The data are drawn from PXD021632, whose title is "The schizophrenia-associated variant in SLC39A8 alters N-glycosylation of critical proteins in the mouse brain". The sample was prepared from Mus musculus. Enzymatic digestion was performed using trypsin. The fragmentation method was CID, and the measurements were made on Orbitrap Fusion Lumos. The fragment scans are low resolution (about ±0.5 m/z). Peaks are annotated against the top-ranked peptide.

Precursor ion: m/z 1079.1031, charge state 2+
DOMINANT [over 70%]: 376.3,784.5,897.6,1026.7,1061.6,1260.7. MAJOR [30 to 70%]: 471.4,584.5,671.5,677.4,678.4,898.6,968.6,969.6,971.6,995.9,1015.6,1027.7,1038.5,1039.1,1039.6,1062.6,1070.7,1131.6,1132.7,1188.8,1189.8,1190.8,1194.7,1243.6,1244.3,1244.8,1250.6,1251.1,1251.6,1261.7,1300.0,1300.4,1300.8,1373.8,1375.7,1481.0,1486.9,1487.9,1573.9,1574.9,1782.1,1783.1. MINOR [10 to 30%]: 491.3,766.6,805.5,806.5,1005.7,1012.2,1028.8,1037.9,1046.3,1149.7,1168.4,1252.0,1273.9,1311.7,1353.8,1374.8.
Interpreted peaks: 376.3 (y1), 491.3 (y2), 677.4 (y3), 805.5 (y4), 968.6 (y5), 1131.6 (y6), 1260.7 (y7), 1373.8 (y8), 1486.9 (y9), 1573.9 (y10), 471.4 (b3), 584.5 (b4), 671.5 (b5), 784.5 (b6), 897.6 (b7), 1026.7 (b8), 1189.8 (b9), 1481.0 (b11), 1782.1 (b13), 766.6 (b6-H2O), 898.6 (b7 13C), 969.6 (y5 13C), 1027.7 (b8 13C), 1132.7 (y6 13C), 1190.8 (b9 13C), 1261.7 (y7 13C), 1374.8 (y8 13C), 1487.9 (y9 13C), 1574.9 (y10 13C), 1783.1 (b13 13C)
Ranked matches:
1. [TMT6plex]-GALLSLIEYYQWDK[TMT6plex] (very strong)
Modifications: a TMT 6/10/11-plex tag on the N-terminus and a TMT 6/10/11-plex tag on K14
Formula: C97[13C]8H159N19[15N]2O27
Share of listed intensity explained: 57%
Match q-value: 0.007